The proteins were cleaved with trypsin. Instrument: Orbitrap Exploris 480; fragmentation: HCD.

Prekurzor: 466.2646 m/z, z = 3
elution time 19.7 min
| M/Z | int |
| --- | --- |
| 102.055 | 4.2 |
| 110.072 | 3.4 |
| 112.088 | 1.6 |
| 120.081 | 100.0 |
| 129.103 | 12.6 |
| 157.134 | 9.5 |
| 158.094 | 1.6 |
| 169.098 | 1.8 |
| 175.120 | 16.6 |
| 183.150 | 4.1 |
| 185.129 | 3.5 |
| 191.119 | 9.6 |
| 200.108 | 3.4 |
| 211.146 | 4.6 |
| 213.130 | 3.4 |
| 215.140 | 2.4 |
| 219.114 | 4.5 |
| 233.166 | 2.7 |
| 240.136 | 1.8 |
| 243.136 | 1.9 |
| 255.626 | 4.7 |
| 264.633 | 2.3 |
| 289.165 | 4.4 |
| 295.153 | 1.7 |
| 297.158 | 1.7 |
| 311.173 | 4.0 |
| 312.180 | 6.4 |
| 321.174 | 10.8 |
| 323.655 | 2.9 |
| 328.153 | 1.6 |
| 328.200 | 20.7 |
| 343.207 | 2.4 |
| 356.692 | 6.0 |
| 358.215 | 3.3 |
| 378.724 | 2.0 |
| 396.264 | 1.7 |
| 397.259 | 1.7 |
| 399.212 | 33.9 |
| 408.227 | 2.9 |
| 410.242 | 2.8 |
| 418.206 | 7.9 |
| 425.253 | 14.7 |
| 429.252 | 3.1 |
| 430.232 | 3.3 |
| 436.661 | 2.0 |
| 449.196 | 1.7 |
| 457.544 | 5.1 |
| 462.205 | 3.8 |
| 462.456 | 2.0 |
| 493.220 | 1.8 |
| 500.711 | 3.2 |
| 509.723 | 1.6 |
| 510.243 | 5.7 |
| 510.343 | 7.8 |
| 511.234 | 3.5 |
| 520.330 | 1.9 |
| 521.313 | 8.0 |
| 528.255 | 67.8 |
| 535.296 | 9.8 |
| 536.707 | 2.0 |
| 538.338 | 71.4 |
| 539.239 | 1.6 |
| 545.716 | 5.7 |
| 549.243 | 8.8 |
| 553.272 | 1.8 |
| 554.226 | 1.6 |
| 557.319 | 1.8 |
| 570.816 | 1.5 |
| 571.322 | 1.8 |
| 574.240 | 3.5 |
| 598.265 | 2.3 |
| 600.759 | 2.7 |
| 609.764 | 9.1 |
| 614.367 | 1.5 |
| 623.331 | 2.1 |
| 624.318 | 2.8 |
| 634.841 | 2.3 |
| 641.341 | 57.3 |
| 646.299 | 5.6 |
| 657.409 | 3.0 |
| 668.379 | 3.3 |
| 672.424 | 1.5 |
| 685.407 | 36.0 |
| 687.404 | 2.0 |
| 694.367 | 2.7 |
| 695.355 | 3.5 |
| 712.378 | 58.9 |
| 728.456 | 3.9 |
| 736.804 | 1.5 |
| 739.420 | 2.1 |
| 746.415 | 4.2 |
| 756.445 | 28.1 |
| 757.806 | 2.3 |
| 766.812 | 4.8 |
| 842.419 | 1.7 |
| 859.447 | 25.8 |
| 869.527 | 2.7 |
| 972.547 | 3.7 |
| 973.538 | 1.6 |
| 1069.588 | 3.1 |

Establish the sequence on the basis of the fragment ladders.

The precursor has m/z 466.2646 and charge 3+, which gives a neutral mass of 1395.772 Da.

From the C-terminus, the y series, with water plus one proton (19.018) as its origin:
y1 175.120: +156.102 = R
y2 312.180: +137.060 = H
y3 399.212: +87.032 = S
y4 528.255: +129.043 = E
y5 641.341: +113.086 = L/I
y6 712.378: +71.037 = A
y7 859.447: +147.069 = F
y9 1069.588: +210.141 = perhaps L/I + P (order unknown)
What is left from the last y ion to MH+: 327.19 = residues not identified by this step

b ions: N-terminus first, starting mass one proton (1.007):
b ion 328.200: +327.193 = residues not identified by this step
b ion 425.253: +97.053 = P
b ion 538.338: +113.085 = L/I
b ion 685.407: +147.069 = F
b ion 756.445: +71.038 = A
b ion 869.527: +113.082 = L/I

Sequence with mass gaps: (327.193 Da)PLFALESHR. Any L could be I.

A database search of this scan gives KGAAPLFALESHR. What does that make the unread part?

The gap of 327.193 is KGAA, calculated 327.191.
Peptide mass: 1395.762 Da (calculated).

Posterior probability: 0.99
Peak annotations:
m/z 175.120: y1
m/z 312.180: y2
m/z 399.212: y3
m/z 200.108: y3++
m/z 528.255: y4
m/z 264.633: y4++
m/z 641.341: y5
m/z 321.174: y5++
m/z 712.378: y6
m/z 356.692: y6++
m/z 859.447: y7
m/z 430.232: y7++
m/z 1069.588: y9
m/z 535.296: y9++
m/z 570.816: y10++
m/z 634.841: y12++
m/z 328.200: b4
m/z 425.253: b5
m/z 213.130: b5++
m/z 538.338: b6
m/z 685.407: b7
m/z 343.207: b7++
m/z 756.445: b8
m/z 378.724: b8++
m/z 869.527: b9
m/z 158.094: y1-NH3
m/z 295.153: y2-NH3
m/z 510.243: y4-H2O
m/z 511.234: y4-NH3
m/z 255.626: y4-H2O++
m/z 623.331: y5-H2O
m/z 624.318: y5-NH3
m/z 694.367: y6-H2O
m/z 695.355: y6-NH3
m/z 842.419: y7-NH3
m/z 169.098: b2-NH3
m/z 240.136: b3-NH3
m/z 311.173: b4-NH3
m/z 408.227: b5-NH3
m/z 520.330: b6-H2O
m/z 521.313: b6-NH3
m/z 668.379: b7-NH3
m/z 739.420: b8-NH3
m/z 397.259: a5
m/z 510.343: a6
m/z 657.409: a7
m/z 157.134: int AL-CO
m/z 183.150: int PL-CO
m/z 185.129: int AL
m/z 191.119: int FA-CO
m/z 211.146: int PL
m/z 215.140: int LE-CO
m/z 219.114: int FA
m/z 243.136: int LE
m/z 297.158: int GAAP
m/z 358.215: int PLF
m/z 429.252: int APLF
m/z 102.055: E immonium
m/z 110.072: H immonium
m/z 112.088: R-NH3 immonium
m/z 120.081: F immonium
m/z 571.322: y10++ 13C